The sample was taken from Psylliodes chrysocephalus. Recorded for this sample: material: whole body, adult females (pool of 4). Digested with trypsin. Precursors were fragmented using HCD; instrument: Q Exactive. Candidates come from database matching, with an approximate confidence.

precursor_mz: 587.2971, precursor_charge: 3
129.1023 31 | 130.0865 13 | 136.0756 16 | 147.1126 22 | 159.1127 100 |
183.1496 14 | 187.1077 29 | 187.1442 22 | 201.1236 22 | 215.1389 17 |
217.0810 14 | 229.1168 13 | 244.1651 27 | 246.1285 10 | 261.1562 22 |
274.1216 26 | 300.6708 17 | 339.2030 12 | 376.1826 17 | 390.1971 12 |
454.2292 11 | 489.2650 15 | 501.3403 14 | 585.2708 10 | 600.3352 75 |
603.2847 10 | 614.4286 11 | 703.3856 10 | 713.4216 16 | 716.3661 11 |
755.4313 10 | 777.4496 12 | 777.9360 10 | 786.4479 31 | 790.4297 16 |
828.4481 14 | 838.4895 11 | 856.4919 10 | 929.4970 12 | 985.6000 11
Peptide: LC[Carbamidomethyl]ISEVETDLPLQDK - 0.99
Elemental formula: C75H126N18O28S | Intensity explained: 38% | Cleavages seen: 8 of 14 | Species: Psylliodes chrysocephalus | Observed mass: 1758.869 Da | Order not fixed by the main ion series: L1-C2, I3-E5, V6-E7, P11-L12, Q13-D14
Fragment assignments: [(129.1023, "y1-H2O"), (130.0865, "y1-NH3"), (147.1126, "y1"), (246.1285, "a2"), (274.1216, "b2"), (300.6708, "y5^2"), (339.2030, "internal-PLQ"), (390.1971, "y3"), (454.2292, "internal-PLQD"), (585.2708, "b5-H2O"), (600.3352, "y5"), (603.2847, "b5"), (713.4216, "y6"), (828.4481, "y7"), (929.4970, "y8")]